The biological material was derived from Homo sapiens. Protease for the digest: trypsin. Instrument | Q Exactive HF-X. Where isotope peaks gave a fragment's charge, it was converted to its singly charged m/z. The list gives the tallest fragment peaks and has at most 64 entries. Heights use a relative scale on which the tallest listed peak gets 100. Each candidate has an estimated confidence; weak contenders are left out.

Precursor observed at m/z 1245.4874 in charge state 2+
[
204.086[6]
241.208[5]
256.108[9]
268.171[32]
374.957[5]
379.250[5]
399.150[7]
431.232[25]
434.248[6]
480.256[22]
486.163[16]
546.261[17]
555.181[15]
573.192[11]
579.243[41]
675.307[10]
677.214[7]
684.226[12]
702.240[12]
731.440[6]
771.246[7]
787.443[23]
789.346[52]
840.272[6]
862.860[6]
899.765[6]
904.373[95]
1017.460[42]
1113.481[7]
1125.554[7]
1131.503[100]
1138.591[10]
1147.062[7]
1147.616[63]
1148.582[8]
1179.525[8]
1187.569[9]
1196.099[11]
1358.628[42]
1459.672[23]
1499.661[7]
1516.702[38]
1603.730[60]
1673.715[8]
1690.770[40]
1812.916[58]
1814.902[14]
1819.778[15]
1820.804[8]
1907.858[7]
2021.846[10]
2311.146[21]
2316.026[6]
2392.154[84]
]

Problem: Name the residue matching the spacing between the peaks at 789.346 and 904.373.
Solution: The match is aspartate (D): gap 115.027, residue mass 115.027.

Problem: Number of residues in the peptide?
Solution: Its length is 21 residues.

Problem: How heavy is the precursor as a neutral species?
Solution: 2488.960 Da, which is the difference m/z − 1.00728 multiplied by 2.

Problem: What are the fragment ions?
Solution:
ion	m/z
y2 +SR[+6.0201]	268.171
y3 +Y	431.232
y4 +D	546.261
y5 +E	675.307
y6 +N	789.346
y7 +D	904.373
y8 +I	1017.460
y9 +N	1131.503
y11 +NL	1358.628
y12 +T	1459.672
y13 +G	1516.702
y14 +S	1603.730
y15 +S	1690.770
y18 +DSE	2021.846
y9-H2O	1113.481
y13-NH3	1499.661
y15-NH3	1673.715
b2-H3PO4	256.108
b4-H3PO4	486.163
b5-H3PO4	573.192
b6-H3PO4	702.240

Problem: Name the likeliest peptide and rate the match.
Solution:
* S[+79.9663]WDDSESSGTNLNIDNEDYSR[+6.0201] (confidence 95%)